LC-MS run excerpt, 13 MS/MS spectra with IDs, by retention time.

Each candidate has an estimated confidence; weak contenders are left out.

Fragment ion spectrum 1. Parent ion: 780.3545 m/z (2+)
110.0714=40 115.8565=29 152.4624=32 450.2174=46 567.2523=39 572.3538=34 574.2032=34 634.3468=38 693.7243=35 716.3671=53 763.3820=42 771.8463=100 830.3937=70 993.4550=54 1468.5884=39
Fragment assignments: y4 (450.2174) | y7 +HKD (830.3937) | y8 +Y (993.4550) | b5 (567.2523) | precursor-17^2 (771.8463) | Imm-H (110.0714)
Assignment: SEVNHYHKDGSMR (confidence 0.90)
Bond coverage: 3 of 12 | Species: Cellulophaga lytica | Neutral mass: 1558.694 Da | Order not shown by the fragments: S1-H5, H7-D9, G10-R13

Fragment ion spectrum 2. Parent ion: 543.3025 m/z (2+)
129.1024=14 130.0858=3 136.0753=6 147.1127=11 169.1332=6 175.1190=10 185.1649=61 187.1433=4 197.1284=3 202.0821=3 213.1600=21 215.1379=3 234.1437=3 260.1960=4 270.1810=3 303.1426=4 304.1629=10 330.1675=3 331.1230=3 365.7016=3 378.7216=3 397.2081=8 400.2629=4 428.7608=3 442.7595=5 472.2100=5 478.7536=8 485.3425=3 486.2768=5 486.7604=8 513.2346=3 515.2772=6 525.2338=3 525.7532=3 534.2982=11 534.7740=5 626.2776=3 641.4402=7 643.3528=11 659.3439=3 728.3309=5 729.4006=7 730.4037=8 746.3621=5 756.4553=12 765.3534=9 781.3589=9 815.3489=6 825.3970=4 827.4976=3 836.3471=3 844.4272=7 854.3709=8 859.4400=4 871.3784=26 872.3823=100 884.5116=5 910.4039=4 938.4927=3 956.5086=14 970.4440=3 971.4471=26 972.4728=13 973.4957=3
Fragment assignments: y1 +K (147.1127) | y4 +PLK (485.3425) | y6 +VG (641.4402) | y7 +D (756.4553) | y8 +A (827.4976) | y9 +G (884.5116) | y9^2 (442.7595) | y10^2 +S (486.2768) | b3 +GGS (202.0821) | y1-18 (129.1024) | y1-17 (130.0858) | precursor-18^2 (534.2982)
Assignment: GGSGADVGPLKK (confidence 0.90)
Bond coverage: 7 of 11 | Species: Cellulophaga lytica | Neutral mass: 1084.590 Da | Order not shown by the fragments: V7-G8, P9-K11
Likely interfering peptide: IVGSTNDYSK/2 at m/z 542.27, with b2 (213.1600) | y2 (234.1437) | b3 (270.1810) | y3 (397.2081) | y5 (626.2776) | y8 (871.3784) | y9 (970.4440)

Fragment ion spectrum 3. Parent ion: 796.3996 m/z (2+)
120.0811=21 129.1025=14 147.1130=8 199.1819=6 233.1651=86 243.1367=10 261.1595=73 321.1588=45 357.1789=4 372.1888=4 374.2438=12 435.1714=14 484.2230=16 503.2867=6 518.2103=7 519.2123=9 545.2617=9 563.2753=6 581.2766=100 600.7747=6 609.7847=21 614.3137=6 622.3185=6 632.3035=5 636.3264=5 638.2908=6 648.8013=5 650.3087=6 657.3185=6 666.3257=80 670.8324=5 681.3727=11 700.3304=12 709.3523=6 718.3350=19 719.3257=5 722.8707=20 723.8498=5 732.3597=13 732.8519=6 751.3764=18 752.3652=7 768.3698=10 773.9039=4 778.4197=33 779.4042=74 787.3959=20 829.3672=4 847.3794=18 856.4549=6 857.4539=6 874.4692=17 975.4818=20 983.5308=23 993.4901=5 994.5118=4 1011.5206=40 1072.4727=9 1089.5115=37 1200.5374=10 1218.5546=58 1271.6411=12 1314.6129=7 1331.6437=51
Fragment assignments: y1 +K (147.1130) | y2 +C[+71.0371] (321.1588) | y3 +Y (484.2230) | y4 +P (581.2766) | y5 +H (718.3350) | y6 +E (847.3794) | y7 +K (975.4818) | y8 +N (1089.5115) | y8^2 (545.2617) | y9 +E (1218.5546) | y9^2 (609.7847) | y10 +I (1331.6437) | y10^2 (666.3257) | y11^2 +I (722.8707) | b2 +FI (261.1595) | b3 +I (374.2438) | b4 +E (503.2867) | b7 +NKE (874.4692) | b8 +H (1011.5206) | b10 +PY (1271.6411) | b10^2 (636.3264) | y1-18 (129.1025) | y6-18 (829.3672) | y9-18 (1200.5374) | y9-18^2 (600.7747) | y10-17 (1314.6129) | y10-18^2 (657.3185) | b7-18 (856.4549) | a2 (233.1651) | a8 (983.5308) | precursor-18^2 (787.3959) | int. IEN (357.1789) | int. ENK (372.1888) | int. PYC[+71.0371] (435.1714) | Imm-F (120.0811) | b7-18 M+1 (857.4539)
Assignment: FIIENKEHPYC[+71.0371]K (confidence 0.90)
Species: Cellulophaga lytica | Neutral mass: 1590.785 Da

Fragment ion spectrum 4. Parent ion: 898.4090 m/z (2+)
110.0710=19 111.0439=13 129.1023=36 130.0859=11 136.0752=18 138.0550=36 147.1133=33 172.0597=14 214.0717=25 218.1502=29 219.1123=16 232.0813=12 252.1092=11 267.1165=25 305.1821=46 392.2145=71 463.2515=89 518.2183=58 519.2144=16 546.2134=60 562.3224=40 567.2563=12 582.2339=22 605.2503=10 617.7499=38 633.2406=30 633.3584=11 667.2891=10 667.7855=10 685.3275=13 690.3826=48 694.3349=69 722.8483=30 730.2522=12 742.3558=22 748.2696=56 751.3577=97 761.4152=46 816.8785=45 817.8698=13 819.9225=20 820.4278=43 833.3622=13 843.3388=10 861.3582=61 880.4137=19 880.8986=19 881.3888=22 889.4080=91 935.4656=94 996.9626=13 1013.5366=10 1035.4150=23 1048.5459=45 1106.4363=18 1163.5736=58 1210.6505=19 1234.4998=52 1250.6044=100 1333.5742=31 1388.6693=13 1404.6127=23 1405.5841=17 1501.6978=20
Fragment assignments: y1 +K (147.1133) | y2 +A (218.1502) | y3 +S (305.1821) | y4 +S (392.2145) | y5 +A (463.2515) | y6 +V (562.3224) | y7 +A (633.3584) | y8 +G (690.3826) | y9 +A (761.4152) | y10 +C[+71.0371] (935.4656) | y11 +I (1048.5459) | y12 +D (1163.5736) | y13 +S (1250.6044) | y14^2 +H (694.3349) | y15^2 +G (722.8483) | y16 +G (1501.6978) | y16^2 (751.3577) | y17^2 +M (816.8785) | b5 (546.2134) | b6 +S (633.2406) | b7 +D (748.2696) | b8 +I (861.3582) | b9 +C[+71.0371] (1035.4150) | b10 +A (1106.4363) | b11^2 +G (582.2339) | b12 +A (1234.4998) | b12^2 (617.7499) | b13 +V (1333.5742) | b13^2 (667.2891) | b14 +A (1404.6127) | y1-18 (129.1023) | y1-17 (130.0859) | y14-18^2 (685.3275) | y16-18^2 (742.3558) | b8-18 (843.3388) | a2 (267.1165) | a5 (518.2183) | a6 (605.2503) | a8 (833.3622) | precursor-18^2 (889.4080) | int. GGH (252.1092) | Imm-H (110.0710) | Imm-Y (136.0752) | b13^2 M+1 (667.7855)
Assignment: YMGGHSDIC[+71.0371]AGAVASSAK (confidence 0.90)
Species: Cellulophaga lytica | Neutral mass: 1794.803 Da

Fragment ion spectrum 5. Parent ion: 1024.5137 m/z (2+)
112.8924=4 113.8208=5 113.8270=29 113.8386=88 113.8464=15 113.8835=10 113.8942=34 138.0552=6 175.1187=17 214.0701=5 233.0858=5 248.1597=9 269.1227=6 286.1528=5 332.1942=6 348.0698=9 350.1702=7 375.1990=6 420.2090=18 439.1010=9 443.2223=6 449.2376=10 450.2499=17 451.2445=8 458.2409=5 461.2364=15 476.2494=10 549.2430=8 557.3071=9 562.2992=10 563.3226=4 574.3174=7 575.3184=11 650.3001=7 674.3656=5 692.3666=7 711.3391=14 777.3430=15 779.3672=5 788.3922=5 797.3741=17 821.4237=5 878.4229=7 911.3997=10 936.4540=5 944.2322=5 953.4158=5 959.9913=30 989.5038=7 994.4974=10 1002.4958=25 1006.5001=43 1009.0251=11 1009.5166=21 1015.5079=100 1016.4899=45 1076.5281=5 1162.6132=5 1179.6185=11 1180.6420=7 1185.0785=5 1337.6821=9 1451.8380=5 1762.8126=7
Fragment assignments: y1 +R (175.1187) | y6 (711.3391) | y9 +HVE (1076.5281) | y17^2 (959.9913) | b2 +ER (286.1528) | b5 +GIT (557.3071) | b12 (1337.6821) | b2-17 (269.1227) | precursor-18^2 (1015.5079)
Assignment: ERGITINTSHVEYSTANR (confidence 0.90)
Bond coverage: 6 of 17 | Species: Cellulophaga lytica | Neutral mass: 2047.013 Da | Order not shown by the fragments: G3-T5, I6-S9, H10-E12, Y13-N17

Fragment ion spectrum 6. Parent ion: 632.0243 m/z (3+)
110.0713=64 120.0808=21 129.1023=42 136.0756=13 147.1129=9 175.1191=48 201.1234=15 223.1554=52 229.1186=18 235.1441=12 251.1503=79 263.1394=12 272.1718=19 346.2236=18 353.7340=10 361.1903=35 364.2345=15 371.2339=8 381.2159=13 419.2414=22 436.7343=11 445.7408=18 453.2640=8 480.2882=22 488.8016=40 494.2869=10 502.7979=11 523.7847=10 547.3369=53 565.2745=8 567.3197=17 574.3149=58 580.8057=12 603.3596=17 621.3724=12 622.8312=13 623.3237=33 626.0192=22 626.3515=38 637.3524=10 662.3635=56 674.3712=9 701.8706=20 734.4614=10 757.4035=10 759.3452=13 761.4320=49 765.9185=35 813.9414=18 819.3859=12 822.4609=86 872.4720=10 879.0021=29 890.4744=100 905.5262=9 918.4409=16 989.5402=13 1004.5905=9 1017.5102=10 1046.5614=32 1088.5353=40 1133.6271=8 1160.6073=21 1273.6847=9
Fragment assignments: y1 +R (175.1191) | y2 +P (272.1718) | y3 +F (419.2414) | y4 +K (547.3369) | y5 +D (662.3635) | y6 +V (761.4320) | y6^2 (381.2159) | y7 +E (890.4744) | y7^2 (445.7408) | y8 +V (989.5402) | y9 +G (1046.5614) | y9^2 (523.7847) | y10 +N (1160.6073) | y10^2 (580.8057) | y11 +I (1273.6847) | y11^2 (637.3524) | y12^2 +E (701.8706) | y13^2 +K (765.9185) | y14^2 +L (822.4609) | y15^2 +L (879.0021) | b2 +HL (251.1503) | b3 +L (364.2345) | b5 +KE (621.3724) | b6 +I (734.4614) | b8 +NG (905.5262) | b8^2 (453.2640) | b9 +V (1004.5905) | b9^2 (502.7979) | b10 +E (1133.6271) | b10^2 (567.3197) | b12^2 +VD (674.3712) | y7-18^2 (436.7343) | y13-17^2 (757.4035) | y14-17^2 (813.9414) | b3-18 (346.2236) | b5-18 (603.3596) | b9-17^2 (494.2869) | a2 (223.1554) | precursor-18^3 (626.0192) | precursor-17^3 (626.3515) | int. VE-28 (201.1234) | int. VE (229.1186) | Imm-H (110.0713) | Imm-F (120.0808)
Assignment: HLLKEINGVEVDKFPR (confidence 0.99)
Bond coverage: 15 of 15 | Species: Cellulophaga lytica | Neutral mass: 1893.051 Da | Order not shown by the fragments: none

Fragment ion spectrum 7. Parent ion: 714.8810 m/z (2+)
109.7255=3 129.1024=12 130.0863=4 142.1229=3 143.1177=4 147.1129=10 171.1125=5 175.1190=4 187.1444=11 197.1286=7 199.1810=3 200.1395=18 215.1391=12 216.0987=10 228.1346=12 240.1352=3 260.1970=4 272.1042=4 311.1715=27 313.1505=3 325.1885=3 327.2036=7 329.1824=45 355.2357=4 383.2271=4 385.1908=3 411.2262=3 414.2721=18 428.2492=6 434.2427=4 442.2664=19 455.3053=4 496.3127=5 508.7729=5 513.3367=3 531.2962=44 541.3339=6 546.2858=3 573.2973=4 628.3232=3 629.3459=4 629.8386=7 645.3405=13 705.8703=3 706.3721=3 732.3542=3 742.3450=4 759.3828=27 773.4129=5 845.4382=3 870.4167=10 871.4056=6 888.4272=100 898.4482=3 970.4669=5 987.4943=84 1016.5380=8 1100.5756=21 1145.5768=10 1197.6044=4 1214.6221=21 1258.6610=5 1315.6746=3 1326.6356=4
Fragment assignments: y1 +K (147.1129) | y2 +I (260.1970) | y3 +C[+71.0371] (434.2427) | y4 +P (531.2962) | y5 +N (645.3405) | y6 +N (759.3828) | y7 +E (888.4272) | y8 +V (987.4943) | y9 +L (1100.5756) | y10 +N (1214.6221) | y11 +T (1315.6746) | b2 +LT (215.1391) | b3 +N (329.1824) | b4 +L (442.2664) | b5 +V (541.3339) | y1-18 (129.1024) | y1-17 (130.0863) | y7-18 (870.4167) | y7-17 (871.4056) | y8-17 (970.4669) | y10-17 (1197.6044) | b2-18 (197.1286) | b3-18 (311.1715) | a2 (187.1444) | a4 (414.2721) | a5 (513.3367) | precursor-18^2 (705.8703) | precursor-17^2 (706.3721) | int. NL-28 (200.1395) | int. TN (216.0987) | int. NL (228.1346) | int. PC[+71.0371] (272.1042) | int. NLV (327.2036) | int. PC[+71.0371]I (385.1908) | int. TNLV (428.2492)
Assignment: LTNLVENNPC[+71.0371]IK (confidence 0.90)
Species: Cellulophaga lytica | Neutral mass: 1427.747 Da

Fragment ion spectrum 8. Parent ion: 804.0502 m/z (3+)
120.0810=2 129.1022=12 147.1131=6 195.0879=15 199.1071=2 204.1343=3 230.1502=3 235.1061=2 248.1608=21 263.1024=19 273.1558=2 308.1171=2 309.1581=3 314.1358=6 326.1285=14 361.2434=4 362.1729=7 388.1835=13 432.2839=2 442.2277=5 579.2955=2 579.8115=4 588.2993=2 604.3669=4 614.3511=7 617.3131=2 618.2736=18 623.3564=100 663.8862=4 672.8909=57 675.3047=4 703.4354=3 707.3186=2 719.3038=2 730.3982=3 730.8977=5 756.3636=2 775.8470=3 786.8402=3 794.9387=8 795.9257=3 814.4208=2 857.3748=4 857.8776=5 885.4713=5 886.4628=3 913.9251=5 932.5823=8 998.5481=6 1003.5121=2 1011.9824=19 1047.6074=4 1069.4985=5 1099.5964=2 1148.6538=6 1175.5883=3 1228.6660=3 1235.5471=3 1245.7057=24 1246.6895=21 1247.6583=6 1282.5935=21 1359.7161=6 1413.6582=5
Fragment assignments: y5 (617.3131) | y5^2 (309.1581) | y10 (1235.5471) | y10^2 (618.2736) | y12^2 +SD (719.3038) | y13^2 +L (775.8470) | y14^2 +Y (857.3748) | y15^2 +L (913.9251) | y17^2 +PV (1011.9824) | y18^2 +D (1069.4985) | b3 +SGK (273.1558) | b4 +D (388.1835) | b11 (1175.5883) | b11^2 (588.2993) | b11-18^2 (579.2955) | y14^2 M+1 (857.8776)
Assignment: SGKDPVLYLSDPENYDGNDRR (confidence 0.90)
Bond coverage: 8 of 20 | Species: Cellulophaga lytica | Neutral mass: 2409.129 Da | Order not shown by the fragments: S1-K3, P5-V6, S10-D11, P12-D16, G17-R21
Likely interfering peptide: FDVPTDKTVTAAITK/2 at m/z 803.94, with y1 (147.1131) | y2 (248.1608) | b2 (263.1024) | y3 (361.2434) | b3 (362.1729) | y4 (432.2839) | y6 (604.3669) | y7 (703.4354) | y9 (932.5823) | b9 (1003.5121) | y10 (1047.6074) | y11 (1148.6538) | y12 (1245.7057) | b13 (1359.7161)

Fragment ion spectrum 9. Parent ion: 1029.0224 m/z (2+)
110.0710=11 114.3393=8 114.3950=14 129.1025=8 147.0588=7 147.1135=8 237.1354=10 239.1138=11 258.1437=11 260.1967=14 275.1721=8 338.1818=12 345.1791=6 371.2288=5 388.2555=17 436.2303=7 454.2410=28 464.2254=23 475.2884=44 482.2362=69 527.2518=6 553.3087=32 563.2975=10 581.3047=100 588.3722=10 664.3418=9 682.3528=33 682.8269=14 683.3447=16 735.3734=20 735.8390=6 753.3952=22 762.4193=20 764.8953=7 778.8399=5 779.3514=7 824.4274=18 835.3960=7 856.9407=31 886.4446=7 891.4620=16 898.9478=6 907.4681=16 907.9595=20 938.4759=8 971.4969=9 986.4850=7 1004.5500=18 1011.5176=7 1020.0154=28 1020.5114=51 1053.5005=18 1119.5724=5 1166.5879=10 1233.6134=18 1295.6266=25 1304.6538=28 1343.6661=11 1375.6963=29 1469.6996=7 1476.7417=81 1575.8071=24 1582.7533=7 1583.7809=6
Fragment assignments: y1 +K (147.1135) | y2 +I (260.1967) | y3 +Q (388.2555) | y4 +S (475.2884) | y5 +I (588.3722) | y6 +C[+71.0371] (762.4193) | y7 +E (891.4620) | y8 +I (1004.5500) | y9 +D (1119.5724) | y10 +N (1233.6134) | y11 +A (1304.6538) | y12 +A (1375.6963) | y13 +T (1476.7417) | y14 +V (1575.8071) | y15^2 +H (856.9407) | y16^2 +T (907.4681) | b4 (345.1791) | b5 +H (482.2362) | b6 +V (581.3047) | b7 +T (682.3528) | b8 +A (753.3952) | b9 +A (824.4274) | b10 +N (938.4759) | b11 +D (1053.5005) | b11^2 (527.2518) | b12 +I (1166.5879) | b13 +E (1295.6266) | b15 +C[+71.0371]I (1582.7533) | b16^2 +S (835.3960) | y1-18 (129.1025) | y3-17 (371.2288) | y16-17^2 (898.9478) | b5-18 (464.2254) | b6-18 (563.2975) | b7-18 (664.3418) | b8-18 (735.3734) | a5 (454.2410) | a6 (553.3087) | precursor-18^2 (1020.0154) | precursor-17^2 (1020.5114) | int. HV (237.1354) | int. TH (239.1138) | int. GVT (258.1437) | int. VTH (338.1818) | Imm-H (110.0710)
Assignment: SGVTHVTAANDIEC[+71.0371]ISQIK (confidence 0.90)
Species: Cellulophaga lytica | Neutral mass: 2056.030 Da

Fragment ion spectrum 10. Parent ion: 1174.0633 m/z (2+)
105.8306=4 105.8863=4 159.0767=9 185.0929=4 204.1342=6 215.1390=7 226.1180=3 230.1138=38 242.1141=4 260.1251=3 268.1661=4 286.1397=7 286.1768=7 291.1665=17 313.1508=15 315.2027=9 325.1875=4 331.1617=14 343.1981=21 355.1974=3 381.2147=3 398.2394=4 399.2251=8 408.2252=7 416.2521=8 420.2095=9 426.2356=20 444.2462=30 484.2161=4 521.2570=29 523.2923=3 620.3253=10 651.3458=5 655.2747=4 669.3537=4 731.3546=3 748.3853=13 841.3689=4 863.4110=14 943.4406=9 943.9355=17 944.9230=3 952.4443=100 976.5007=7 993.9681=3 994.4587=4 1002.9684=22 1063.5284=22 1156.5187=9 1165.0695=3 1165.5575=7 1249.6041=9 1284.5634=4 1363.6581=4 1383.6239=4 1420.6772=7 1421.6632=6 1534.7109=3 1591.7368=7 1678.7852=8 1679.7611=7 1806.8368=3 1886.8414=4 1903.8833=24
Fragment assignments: y2 +GK (204.1342) | y3 +S (291.1665) | y4 +E (420.2095) | y5 +T (521.2570) | y6 +V (620.3253) | y7 +Q (748.3853) | y8 +D (863.4110) | y9 +L (976.5007) | y10 +S (1063.5284) | y11 +W (1249.6041) | y12 +N (1363.6581) | y13 +G (1420.6772) | y14 +N (1534.7109) | y15 +G (1591.7368) | y18 +GAS (1806.8368) | y19 +P (1903.8833) | y19^2 (952.4443) | y20^2 +T (1002.9684) | b2 +SA (159.0767) | b3 +A (230.1138) | b4 +L (343.1981) | b5 +T (444.2462) | b8 +PGA (669.3537) | y7-17 (731.3546) | y19-17 (1886.8414) | y19-18^2 (943.4406) | y19-17^2 (943.9355) | y20-18^2 (993.9681) | y20-17^2 (994.4587) | b4-18 (325.1875) | b5-18 (426.2356) | b6-18 (523.2923) | b8-18 (651.3458) | a4 (315.2027) | a5 (416.2521) | precursor-17^2 (1165.5575) | int. LT (215.1390) | int. PGA (226.1180) | int. ALT-18 (268.1661) | int. ALT (286.1768) | int. PGAS (313.1508) | int. PGASGN (484.2161)
Assignment: SAALTPGASGNGNWSLDQVTESGK (confidence 0.99)
Bond coverage: 20 of 23 | Species: Cellulophaga lytica | Neutral mass: 2346.112 Da | Order not shown by the fragments: S1-A2, G7-A8, G23-K24

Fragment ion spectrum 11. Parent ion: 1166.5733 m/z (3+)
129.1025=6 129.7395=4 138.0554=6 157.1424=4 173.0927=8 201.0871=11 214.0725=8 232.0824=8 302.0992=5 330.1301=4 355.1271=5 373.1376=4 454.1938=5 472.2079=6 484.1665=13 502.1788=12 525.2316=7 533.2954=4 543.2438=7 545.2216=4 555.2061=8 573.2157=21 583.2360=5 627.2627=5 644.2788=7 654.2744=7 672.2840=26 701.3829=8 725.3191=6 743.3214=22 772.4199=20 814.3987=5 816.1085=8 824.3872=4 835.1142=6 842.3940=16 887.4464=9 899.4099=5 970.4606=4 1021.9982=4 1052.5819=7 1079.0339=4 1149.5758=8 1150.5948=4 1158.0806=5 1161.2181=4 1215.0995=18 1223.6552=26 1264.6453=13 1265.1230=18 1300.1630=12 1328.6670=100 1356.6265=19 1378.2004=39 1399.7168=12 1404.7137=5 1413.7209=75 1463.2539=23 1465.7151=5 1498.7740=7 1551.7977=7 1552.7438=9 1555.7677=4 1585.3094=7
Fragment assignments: y4 (533.2954) | y6 +PA (701.3829) | y7 +A (772.4199) | y8 +D (887.4464) | y13 (1356.6265) | y15 +AK (1555.7677) | y20^2 (1021.9982) | y23^2 +VC[+71.0371]L (1215.0995) | y24^2 +V (1264.6453) | y25^2 +A (1300.1630) | y26^2 +G (1328.6670) | y27^2 +V (1378.2004) | y28^2 +A (1413.7209) | y29^2 +V (1463.2539) | y30^2 +A (1498.7740) | b2 +AE (201.0871) | b3 +E (330.1301) | b5 +GD (502.1788) | b6 +A (573.2157) | b7 +V (672.2840) | b8 +A (743.3214) | b9 +V (842.3940) | b10 +G (899.4099) | b11 +A (970.4606) | y1-18 (129.1025) | y28-18^2 (1404.7137) | b5-18 (484.1665) | b6-18 (555.2061) | b7-18 (654.2744) | b8-18 (725.3191) | b9-18 (824.3872) | b13-18 (1150.5948) | a2 (173.0927) | a6 (545.2216) | a9 (814.3987) | int. EGD (302.0992) | int. EGDA (373.1376)
Assignment: AEEGDAVAVGAVVC[+71.0371]LIDTSAAKPEGADDAPAKEEK (confidence 0.90)
Species: Cellulophaga lytica | Neutral mass: 3496.698 Da

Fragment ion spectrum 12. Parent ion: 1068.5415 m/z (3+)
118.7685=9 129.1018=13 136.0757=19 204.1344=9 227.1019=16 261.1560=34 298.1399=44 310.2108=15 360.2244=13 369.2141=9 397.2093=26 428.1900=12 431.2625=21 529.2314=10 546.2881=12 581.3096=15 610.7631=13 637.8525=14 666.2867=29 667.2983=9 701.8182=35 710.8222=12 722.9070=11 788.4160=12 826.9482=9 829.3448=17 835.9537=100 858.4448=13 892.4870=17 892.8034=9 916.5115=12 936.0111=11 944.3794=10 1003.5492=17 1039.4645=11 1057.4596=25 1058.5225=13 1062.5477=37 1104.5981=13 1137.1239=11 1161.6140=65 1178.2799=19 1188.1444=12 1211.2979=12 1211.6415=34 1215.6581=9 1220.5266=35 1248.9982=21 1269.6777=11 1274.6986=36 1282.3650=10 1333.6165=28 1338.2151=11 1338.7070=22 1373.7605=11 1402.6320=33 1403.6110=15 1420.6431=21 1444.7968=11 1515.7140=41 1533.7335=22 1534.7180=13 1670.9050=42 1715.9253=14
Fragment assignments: y2 +GK (204.1344) | y3 +G (261.1560) | y4 +V (360.2244) | y5 +A (431.2625) | y6 +D (546.2881) | y8 +EI (788.4160) | y9 +K (916.5115) | y10 +S (1003.5492) | y11 +T (1104.5981) | y12 +G (1161.6140) | y12^2 (581.3096) | y13 +L (1274.6986) | y13^2 (637.8525) | y14 +V (1373.7605) | y15 +A (1444.7968) | y15^2 (722.9070) | y17 +PE (1670.9050) | y17^2 (835.9537) | y18^2 +I (892.4870) | y19^2 +S (936.0111) | y23^2 (1188.1444) | y24^2 +Y (1269.6777) | y25^2 +H (1338.2151) | b5 (529.2314) | b6 +H (666.2867) | b7 +Y (829.3448) | b8 +D (944.3794) | b9 +L (1057.4596) | b10 +Y (1220.5266) | b10^2 (610.7631) | b11 +I (1333.6165) | b11^2 (667.2983) | b12 +S (1420.6431) | b12^2 (710.8222) | b13 +I (1533.7335) | y1-18 (129.1018) | y17-18^2 (826.9482) | b9-18 (1039.4645) | b12-18 (1402.6320) | b12-17 (1403.6110) | b12-18^2 (701.8182) | b13-18 (1515.7140) | precursor-18^3 (1062.5477) | int. PE (227.1019) | int. PEA (298.1399) | int. PEAV (397.2093) | Imm-Y (136.0757) | y25^2 M+1 (1338.7070)
Assignment: EGDNLHYDLYISIPEAVLGTSKEIDAVGGK (confidence 0.98)
Bond coverage: 22 of 29 | Species: Cellulophaga lytica | Neutral mass: 3202.603 Da | Order not shown by the fragments: E1-L5, P14-E15, E23-I24, G29-K30

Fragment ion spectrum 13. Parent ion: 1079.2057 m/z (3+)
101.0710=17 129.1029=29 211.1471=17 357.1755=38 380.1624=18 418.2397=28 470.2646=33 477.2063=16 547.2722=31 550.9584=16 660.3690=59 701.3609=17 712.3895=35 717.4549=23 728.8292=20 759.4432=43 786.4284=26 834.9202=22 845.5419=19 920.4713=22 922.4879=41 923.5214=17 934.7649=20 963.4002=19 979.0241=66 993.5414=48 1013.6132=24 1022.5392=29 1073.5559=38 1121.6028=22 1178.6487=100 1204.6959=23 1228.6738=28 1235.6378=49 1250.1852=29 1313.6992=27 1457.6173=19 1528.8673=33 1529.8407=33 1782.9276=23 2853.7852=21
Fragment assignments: y4 (418.2397) | y6 +LE (660.3690) | y7 +V (759.4432) | y8 +Y (922.4879) | y9 +A (993.5414) | y10 +Q (1121.6028) | y11 +N (1235.6378) | b3 +INE (357.1755) | b4 +L (470.2646) | b6 +LE (712.3895) | Imm-Q (101.0710)
Assignment: INELLEISEGDDLESETLNQAYVLEGSVR (confidence 0.90)
Bond coverage: 10 of 28 | Species: Cellulophaga lytica | Neutral mass: 3234.595 Da | Order not shown by the fragments: I1-E3, L5-E6, I7-L18, L24-E25, G26-R29

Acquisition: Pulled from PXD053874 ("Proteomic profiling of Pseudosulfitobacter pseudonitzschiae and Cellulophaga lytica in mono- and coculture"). Organisms in this study: Cellulophaga lytica and Pseudosulfitobacter pseudonitzschiae. Recorded for this sample: material: cells from agar colonies; medium: RMAR agar (1.2% agar). Protein cleavage by trypsin. Which instrument and fragmentation? Orbitrap Exploris 480 and HCD.